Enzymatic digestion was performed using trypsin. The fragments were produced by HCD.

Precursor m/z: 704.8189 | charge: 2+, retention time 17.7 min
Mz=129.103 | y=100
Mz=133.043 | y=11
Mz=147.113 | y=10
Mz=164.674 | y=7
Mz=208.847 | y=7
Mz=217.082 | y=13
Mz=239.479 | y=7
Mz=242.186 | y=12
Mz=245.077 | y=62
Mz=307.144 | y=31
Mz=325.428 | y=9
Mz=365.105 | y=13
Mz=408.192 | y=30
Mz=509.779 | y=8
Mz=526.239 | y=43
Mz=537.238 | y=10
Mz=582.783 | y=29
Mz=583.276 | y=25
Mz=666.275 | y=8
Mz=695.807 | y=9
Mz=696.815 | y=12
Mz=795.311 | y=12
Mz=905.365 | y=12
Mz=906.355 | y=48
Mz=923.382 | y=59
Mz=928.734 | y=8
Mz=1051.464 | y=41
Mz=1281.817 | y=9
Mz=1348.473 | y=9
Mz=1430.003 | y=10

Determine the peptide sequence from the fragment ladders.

The precursor sits at m/z 704.8189 with charge 2+, so the neutral mass is 1407.623 Da.

The y ladder begins at 19.018 (water plus a proton) and is read from the C-terminus:
y1 147.113: +128.095 = K
y2 307.144: +160.031 = C(+57.02)
y3 408.192: +101.048 = T
y4 537.238: +129.046 = E
y5 666.275: +129.037 = E
y6 795.311: +129.036 = E
y7 923.382: +128.071 = Q
y8 1051.464: +128.082 = K
Last y -> MH+ (whole peptide): 357.17 = a gap that this step does not resolve

The steps fix [357.17]KQEEETC[+57.0215]K, where a mass stands for residues that they leave open.

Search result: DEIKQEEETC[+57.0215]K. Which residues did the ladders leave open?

357.17 = DEI (calculated 357.154)
The whole peptide comes to 1407.619 Da, against 1407.623 measured.

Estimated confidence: 0.99
Peaks accounted for: 129.103 y_1-H2O | 133.043 C(cam) immonium | 147.113 y_1 | 217.082 a_2 | 242.186 internal-IK | 245.077 b_2 | 307.144 y_2 | 408.192 y_3 | 526.239 y_8++ | 537.238 y_4 | 582.783 y_9++ | 666.275 y_5 | 695.807 p-H2O++ | 795.311 y_6 | 905.365 y_7-H2O | 906.355 y_7-NH3 | 923.382 y_7 | 1051.464 y_8